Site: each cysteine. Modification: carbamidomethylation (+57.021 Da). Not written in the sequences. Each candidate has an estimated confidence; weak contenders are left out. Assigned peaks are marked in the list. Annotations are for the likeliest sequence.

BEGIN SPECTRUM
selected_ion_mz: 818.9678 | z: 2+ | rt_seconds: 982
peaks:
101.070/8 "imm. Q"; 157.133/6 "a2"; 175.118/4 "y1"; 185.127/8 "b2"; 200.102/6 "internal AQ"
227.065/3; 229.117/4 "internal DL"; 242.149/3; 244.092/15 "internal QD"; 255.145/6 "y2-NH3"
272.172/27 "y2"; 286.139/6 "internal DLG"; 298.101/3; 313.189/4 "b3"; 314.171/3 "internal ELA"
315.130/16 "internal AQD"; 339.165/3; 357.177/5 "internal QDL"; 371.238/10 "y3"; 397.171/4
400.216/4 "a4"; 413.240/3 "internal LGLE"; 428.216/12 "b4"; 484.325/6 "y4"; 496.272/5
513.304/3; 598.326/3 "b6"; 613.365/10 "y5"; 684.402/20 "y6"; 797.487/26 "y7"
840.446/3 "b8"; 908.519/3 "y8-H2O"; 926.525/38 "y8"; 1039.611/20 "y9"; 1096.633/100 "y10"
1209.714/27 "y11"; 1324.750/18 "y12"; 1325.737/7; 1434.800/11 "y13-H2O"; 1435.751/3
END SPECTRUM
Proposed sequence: IAQDLGLELAELVPR
How sure: very high, 99%
Not ruled out: nothing close
Elemental formula: C73H125N19O23
Matched intensity: 93%
Cleavages seen: 13 of 14
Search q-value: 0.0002
Measured neutral mass: 1635.921 Da
Residues whose order the peaks leave open: I1-A2

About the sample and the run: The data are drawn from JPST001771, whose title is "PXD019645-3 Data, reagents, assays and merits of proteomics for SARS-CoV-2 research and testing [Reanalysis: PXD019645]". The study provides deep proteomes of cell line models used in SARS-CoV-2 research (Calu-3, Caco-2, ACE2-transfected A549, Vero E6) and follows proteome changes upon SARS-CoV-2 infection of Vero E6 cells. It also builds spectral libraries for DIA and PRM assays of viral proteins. The sample: material: cells. Protein cleavage by trypsin. The instrument used was Orbitrap Fusion Lumos.